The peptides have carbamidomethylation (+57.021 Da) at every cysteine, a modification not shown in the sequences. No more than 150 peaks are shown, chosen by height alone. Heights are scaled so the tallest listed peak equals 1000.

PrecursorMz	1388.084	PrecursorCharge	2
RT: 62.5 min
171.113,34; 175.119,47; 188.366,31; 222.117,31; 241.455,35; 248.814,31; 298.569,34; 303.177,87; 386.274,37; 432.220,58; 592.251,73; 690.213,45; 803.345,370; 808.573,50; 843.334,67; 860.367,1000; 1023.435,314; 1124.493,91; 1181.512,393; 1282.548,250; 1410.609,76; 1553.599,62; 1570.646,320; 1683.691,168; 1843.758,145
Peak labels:
175.119: y1
303.177: y2
432.220: y3
592.251: y4
803.345: y6
860.367: y7
1023.435: y8
1124.493: y9
1181.512: y10
1282.548: y11
1410.609: y12
1570.646: y13
1843.758: y15
171.113: b2
843.334: y7-17
1553.599: y13-17
Proposed peptide: AVLSGTDCQCICQTGTYGPNCEQR (secure, 99%)
Mods: only the fixed ones
Matched intensity: 88%
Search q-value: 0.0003
Protein match: Complement component C6 (CO6, C0H9G0)
Protein's organism: Salmo salar
Residues whose order the peaks leave open: A1-V2, L3-Q9, C10-I11, P19-N20

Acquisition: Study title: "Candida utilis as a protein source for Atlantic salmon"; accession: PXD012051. The sample analysed here came from Salmo salar. Sample conditions: material: blood plasma. Peptides were produced with trypsin as the protease. MS/MS acquired on Q Exactive.